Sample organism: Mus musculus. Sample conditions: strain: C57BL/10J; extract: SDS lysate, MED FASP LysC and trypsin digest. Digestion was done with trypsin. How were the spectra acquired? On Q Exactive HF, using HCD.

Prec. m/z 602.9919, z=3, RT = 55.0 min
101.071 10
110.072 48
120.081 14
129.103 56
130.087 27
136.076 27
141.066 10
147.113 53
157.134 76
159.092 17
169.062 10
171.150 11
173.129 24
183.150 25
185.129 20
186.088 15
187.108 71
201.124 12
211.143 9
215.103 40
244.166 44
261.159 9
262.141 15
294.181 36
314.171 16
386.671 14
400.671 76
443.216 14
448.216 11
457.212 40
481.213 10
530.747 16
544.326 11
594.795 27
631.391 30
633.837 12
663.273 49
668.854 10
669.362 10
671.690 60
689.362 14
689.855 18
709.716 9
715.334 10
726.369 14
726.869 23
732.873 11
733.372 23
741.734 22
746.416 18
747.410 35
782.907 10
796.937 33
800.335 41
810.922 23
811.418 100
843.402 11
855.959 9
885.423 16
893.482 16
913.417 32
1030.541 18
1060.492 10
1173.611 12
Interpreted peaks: 101.071 (immonium Q), 110.072 (immonium H), 120.081 (immonium F), 129.103 (y1-H2O), 130.087 (y1-NH3), 147.113 (y1), 187.108 (a2), 215.103 (b2), 314.171 (b3), 631.391 (y6), 633.837 (y11 2+), 689.362 (y12-NH3 2+), 746.416 (y7), 747.410 (y13 2+), 796.937 (y14 2+), 893.482 (y8), 1030.541 (y9)
Candidates:
1. DVVVQHVHFDGLGRTK (confidence 99%)
PTMs: none
Chemical formula: C80H127N25O23
Source protein: Sorting and assembly machinery component 50 homolog (Samm50, Q8BGH2)
Location: 44-59
Organism: Mus musculus